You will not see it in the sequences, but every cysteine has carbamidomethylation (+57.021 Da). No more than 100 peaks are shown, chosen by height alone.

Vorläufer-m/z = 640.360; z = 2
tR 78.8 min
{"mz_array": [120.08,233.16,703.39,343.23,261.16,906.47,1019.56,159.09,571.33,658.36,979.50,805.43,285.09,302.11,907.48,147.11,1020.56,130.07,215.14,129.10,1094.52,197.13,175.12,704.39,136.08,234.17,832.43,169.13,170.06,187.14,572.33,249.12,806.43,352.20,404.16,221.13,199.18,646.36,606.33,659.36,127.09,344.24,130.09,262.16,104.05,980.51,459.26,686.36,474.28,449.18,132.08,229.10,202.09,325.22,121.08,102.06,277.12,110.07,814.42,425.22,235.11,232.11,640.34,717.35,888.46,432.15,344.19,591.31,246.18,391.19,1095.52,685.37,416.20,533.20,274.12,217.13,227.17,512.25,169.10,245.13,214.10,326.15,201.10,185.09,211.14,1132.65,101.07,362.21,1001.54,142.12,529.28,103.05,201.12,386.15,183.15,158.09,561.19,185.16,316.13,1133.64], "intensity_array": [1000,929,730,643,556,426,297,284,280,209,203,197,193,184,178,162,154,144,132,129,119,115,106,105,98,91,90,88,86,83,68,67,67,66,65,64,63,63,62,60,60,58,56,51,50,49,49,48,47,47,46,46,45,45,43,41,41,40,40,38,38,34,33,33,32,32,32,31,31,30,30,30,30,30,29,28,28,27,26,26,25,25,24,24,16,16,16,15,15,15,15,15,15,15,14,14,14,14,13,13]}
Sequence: FLITFSPMPVK
Probability: 0.99
Modified residues: none
Chemical formula: C63H98N12O14S
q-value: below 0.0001
Organism: Dreissena polymorpha
Measured neutral mass: 1278.705 Da
Residues the ladder does not order: none
Fragment annotation:
immonium M	104.05
immonium F	120.08
immonium F isotope	121.08
y(1)-H2O	129.10
y(1)-NH3	130.09
y(1)	147.11
int PV-CO	169.13
int SP	185.09
int IT-CO	187.14
int PV	197.13
int LI-CO	199.18
int PM-CO	201.10
int IT	215.14
int TF-CO	221.13
int LI	227.17
int PM	229.10
a(2)	233.16
a(2) isotope	234.17
int FS	235.11
y(2)	246.18
int TF	249.12
b(2)	261.16
b(2) isotope	262.16
int SPM	316.13
y(3)-H2O	325.22
y(3)	343.23
int ITF-H2O	344.19
y(3) isotope	344.24
int ITF	362.21
int PMPV	425.22
y(4)	474.28
y(5)	571.33
y(5) isotope	572.33
y(6)	658.36
y(6) isotope	659.36
y(7)	805.43
y(7) isotope	806.43
y(8)-H2O	888.46
y(8)	906.47
y(8) isotope	907.48
y(9)-H2O	1001.54
y(9)	1019.56
y(9) isotope	1020.56
y(10)	1132.65
y(10) isotope	1133.64
Likely interfering peptide: WDFEPFGNIR [z=2] - y(1) 175.12, b(2) 302.11, y(4) 459.26, y(5) 606.33, y(6) 703.39, y(7) 832.43, y(8) 979.50, y(9) 1094.52

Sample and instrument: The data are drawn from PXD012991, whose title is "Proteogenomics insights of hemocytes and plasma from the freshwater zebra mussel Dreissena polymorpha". This sample is of Dreissena polymorpha origin. Enzymatic digestion was performed using trypsin. MS instrument: Q Exactive.